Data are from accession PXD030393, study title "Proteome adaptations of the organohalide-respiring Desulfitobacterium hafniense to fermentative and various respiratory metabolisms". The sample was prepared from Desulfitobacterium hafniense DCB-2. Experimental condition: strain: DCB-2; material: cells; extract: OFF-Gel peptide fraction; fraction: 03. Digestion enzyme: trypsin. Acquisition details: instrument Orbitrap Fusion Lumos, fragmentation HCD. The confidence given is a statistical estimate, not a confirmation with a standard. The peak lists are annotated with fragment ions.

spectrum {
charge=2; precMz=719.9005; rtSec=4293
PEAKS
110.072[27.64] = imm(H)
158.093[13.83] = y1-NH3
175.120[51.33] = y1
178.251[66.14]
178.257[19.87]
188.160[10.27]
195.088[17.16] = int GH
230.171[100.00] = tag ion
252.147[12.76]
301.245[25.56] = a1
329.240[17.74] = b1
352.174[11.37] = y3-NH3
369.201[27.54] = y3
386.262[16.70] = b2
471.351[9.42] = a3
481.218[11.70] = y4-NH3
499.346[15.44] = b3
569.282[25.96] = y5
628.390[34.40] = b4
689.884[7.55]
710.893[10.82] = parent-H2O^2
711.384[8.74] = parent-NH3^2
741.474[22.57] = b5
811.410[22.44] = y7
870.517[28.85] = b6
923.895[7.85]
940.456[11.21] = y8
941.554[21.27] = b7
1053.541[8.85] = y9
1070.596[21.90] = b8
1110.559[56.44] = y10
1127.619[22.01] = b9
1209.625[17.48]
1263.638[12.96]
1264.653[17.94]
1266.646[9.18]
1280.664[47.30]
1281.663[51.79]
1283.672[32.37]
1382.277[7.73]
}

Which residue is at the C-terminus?
R = arginine.

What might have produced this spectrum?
{"[+229.1629]-VGLELEAEGHR": "firm"}

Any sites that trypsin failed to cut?
The peptide contains none.

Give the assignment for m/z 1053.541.
The peak at m/z 1053.541 is y9: the last 9 residues (LELEAEGHR), charge 1+.

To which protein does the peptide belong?
Nicotinate phosphoribosyltransferase (Dhaf_0797, B8FWX4), residues 243 to 253.